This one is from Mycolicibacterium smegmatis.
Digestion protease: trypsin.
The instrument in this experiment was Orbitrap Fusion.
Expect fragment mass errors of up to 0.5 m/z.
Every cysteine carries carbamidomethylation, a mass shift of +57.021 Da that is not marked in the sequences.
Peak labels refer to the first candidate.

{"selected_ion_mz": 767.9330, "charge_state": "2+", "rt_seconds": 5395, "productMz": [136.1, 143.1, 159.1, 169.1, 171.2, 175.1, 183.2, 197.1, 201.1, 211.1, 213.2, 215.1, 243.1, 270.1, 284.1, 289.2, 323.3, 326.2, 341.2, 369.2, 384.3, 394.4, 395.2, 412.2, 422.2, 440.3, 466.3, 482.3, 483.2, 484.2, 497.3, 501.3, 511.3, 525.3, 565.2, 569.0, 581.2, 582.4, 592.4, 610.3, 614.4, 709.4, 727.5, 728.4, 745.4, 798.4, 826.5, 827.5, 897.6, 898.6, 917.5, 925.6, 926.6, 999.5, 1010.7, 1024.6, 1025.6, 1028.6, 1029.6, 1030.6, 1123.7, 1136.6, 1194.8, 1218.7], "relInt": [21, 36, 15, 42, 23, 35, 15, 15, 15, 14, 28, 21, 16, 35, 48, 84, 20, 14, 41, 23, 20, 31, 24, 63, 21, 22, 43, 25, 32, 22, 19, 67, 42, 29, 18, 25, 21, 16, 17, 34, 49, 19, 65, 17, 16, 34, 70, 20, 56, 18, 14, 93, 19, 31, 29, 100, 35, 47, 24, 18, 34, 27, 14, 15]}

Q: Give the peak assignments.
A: 175.1 is y1 +R, 289.2 is y3 +GG, 501.3 is y5 +PD, 614.4 is y6 +L, 727.5 is y7 +L, 826.5 is y8 +V, 925.6 is y9 +V, 1024.6 is y10 +V, 1123.7 is y11 +V, 1194.8 is y12 +A, 341.2 is b4, 412.2 is b5 +A, 511.3 is b6 +V, 610.3 is b7 +V, 709.4 is b8 +V, 215.1 is y2-NH3, 323.3 is b4-H2O, 592.4 is b7-H2O, 384.3 is a5, 1218.7 is a13, 728.4 is y7 iso1, 827.5 is y8 iso1, 926.6 is y9 iso1, 1025.6 is y10 iso1

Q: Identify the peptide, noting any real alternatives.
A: AGPDAVVVVLLPDGGR
ID confidence: 99%

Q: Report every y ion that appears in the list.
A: y1, y3, y5, y6, y7, y8, y9, y10, y11 and y12.

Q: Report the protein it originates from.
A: Cystathionine beta-synthase (MSMEG_5270, A0R2X8), residues 284 to 299.

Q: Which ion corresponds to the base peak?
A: Peak at m/z 1024.6, assigned y10: the last 10 residues (VVVLLPDGGR), charge 1+.

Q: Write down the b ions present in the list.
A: b4, b5, b6, b7 and b8.